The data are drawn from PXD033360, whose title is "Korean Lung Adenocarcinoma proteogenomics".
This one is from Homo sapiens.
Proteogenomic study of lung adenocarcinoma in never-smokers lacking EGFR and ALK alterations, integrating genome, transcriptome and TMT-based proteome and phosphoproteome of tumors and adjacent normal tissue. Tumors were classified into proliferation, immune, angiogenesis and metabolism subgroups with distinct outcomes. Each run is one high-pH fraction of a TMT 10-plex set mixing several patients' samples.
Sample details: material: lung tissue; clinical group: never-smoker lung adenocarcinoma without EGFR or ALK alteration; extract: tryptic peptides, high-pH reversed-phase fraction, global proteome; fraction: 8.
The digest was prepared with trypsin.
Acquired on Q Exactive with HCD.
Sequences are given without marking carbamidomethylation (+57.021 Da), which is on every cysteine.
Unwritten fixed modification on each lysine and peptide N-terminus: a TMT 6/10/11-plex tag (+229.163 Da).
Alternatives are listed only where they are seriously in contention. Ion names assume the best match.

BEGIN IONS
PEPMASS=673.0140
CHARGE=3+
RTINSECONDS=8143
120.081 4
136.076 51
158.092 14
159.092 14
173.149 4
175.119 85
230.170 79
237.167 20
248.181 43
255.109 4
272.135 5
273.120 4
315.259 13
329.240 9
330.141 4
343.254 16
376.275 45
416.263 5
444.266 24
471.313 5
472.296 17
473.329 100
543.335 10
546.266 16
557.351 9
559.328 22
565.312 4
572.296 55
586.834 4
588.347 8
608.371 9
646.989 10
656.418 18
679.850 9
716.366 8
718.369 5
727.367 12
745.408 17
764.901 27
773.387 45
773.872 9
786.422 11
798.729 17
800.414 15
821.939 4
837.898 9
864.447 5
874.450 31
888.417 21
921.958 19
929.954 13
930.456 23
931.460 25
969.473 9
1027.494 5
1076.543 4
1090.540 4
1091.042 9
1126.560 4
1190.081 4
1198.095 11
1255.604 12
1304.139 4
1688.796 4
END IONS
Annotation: 158.09 (y1-17), 159.09 (Imm-W), 175.12 (y1), 230.17 (intact tag), 272.14 (y2-18), 273.12 (y2-17), 315.26 (a1), 330.14 (y3-17), 343.25 (b1), 472.30 (b2), 546.27 (y6), 559.33 (b3), 565.31 (b7^2), 572.30 (y12^2), 679.85 (b10^2), 716.37 (y8), 745.41 (b4), 764.90 (b12^2), 773.39 (y9), 800.41 (b13^2), 837.90 (y16^2), 864.45 (b15^2), 874.45 (b5), 888.42 (y10), 921.96 (b16^2), 1027.49 (y11-17), 1126.56 (y12-17), 1255.60 (y13-17)
Proposed peptides:
#1 LESWEVRDGGLGAAGDR 99%
Chemical formula: C83[13C]4H138N25[15N]O29
Error: -1.3 ppm
Matched intensity: 51%
Bonds covered: 14 of 16
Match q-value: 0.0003
Residues whose order the peaks leave open: V6-R7, A14-G15